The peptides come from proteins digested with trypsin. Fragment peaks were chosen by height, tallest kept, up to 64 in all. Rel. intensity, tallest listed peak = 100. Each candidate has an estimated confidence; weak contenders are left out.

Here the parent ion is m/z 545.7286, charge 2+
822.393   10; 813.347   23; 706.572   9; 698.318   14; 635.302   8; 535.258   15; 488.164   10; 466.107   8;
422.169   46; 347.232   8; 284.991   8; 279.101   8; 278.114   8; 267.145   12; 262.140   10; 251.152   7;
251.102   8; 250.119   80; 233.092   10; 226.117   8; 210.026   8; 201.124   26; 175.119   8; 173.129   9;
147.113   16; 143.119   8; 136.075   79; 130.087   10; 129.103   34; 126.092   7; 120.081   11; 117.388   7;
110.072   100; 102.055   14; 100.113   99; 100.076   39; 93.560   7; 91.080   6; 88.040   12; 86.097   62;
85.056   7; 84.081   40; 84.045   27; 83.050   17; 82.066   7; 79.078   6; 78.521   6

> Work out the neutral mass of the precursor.
1089.443 Da; that is (m/z − 1.00728) times 2.

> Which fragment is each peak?
y1+ = 147.113, y2+ = 262.140, y3+ = 422.169, y4+ = 535.258, y5+ = 698.318, y6+ = 813.347, b2+ = 278.114, y1-H2O+ = 129.103, y1-NH3+ = 130.087, a2+ = 250.119, K-NH3 immonium = 84.081, L/I immonium = 86.097, D immonium = 88.040, Y immonium = 136.075

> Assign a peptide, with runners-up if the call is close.
NYDYIC[+57.0215]DK
Assignment confidence: high, 99%
Other candidates: none close

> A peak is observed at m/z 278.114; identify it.
The signal at m/z 278.114 is annotated b2+: the first 2 residues (NY), charge 1+.

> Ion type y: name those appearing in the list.
y1, y2, y3, y4, y5 and y6.

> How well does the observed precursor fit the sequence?
The error is -1.0 ppm, given a calculated m/z of 545.7291.